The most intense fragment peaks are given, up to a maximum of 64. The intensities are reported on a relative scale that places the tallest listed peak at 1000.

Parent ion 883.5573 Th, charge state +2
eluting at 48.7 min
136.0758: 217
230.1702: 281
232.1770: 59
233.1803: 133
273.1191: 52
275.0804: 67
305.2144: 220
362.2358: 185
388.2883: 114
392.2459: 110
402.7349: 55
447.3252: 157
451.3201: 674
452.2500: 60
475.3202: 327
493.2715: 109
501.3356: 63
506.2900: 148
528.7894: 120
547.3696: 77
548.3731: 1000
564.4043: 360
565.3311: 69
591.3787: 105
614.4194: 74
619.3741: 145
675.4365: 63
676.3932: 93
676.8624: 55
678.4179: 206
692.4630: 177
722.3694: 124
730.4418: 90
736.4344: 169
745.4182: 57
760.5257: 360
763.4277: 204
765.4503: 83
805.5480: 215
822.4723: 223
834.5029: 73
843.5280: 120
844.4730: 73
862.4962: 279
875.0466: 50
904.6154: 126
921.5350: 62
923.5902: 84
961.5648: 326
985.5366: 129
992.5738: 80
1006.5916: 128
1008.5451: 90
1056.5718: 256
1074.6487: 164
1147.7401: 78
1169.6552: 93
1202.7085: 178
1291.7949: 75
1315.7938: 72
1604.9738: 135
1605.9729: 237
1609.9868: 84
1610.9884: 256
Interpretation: [TMTpro]-SNLGSVVLQLK[TMTpro]
ID confidence: high
Lower-ranked matches: nothing close
Modifications: a TMTpro tag on the N-terminus and a TMTpro tag on K11
Formula: C67[13C]14H142N16[15N]4O22
Theoretical neutral mass: 1765.0959 Da
Error: +2.4 ppm
Bond coverage: 10 of 10
Source protein: ATP-dependent RNA helicase DHX15 (DHX15, O43143)
Neutral mass: 1765.100 Da
Stretches of unproven order: none
Fragment annotation: 305.21 is whole tag, 392.25 is b1, 451.32 is y1, 506.29 is b2, 564.40 is y2, 591.38 is a3, 619.37 is b3, 675.44 is y3-NH3, 676.39 is b4, 692.46 is y3, 745.42 is b5-H2O, 763.43 is b5, 805.55 is y4, 834.50 is a6, 862.50 is b6, 875.05 is precursor-NH3++, 904.62 is y5, 961.56 is b7, 1074.65 is b8, 1147.74 is y8, 1202.71 is b9, 1315.79 is b10

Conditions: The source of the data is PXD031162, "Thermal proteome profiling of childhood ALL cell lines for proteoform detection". The biological source of the sample is Homo sapiens. Sample conditions: material: cells; health: childhood B cell precursor acute lymphoblastic leukemia; extract: soluble protein after heat treatment; fraction: 56. Proteins were subjected to digestion with trypsin. Data were collected with HCD fragmentation on Q Exactive HF.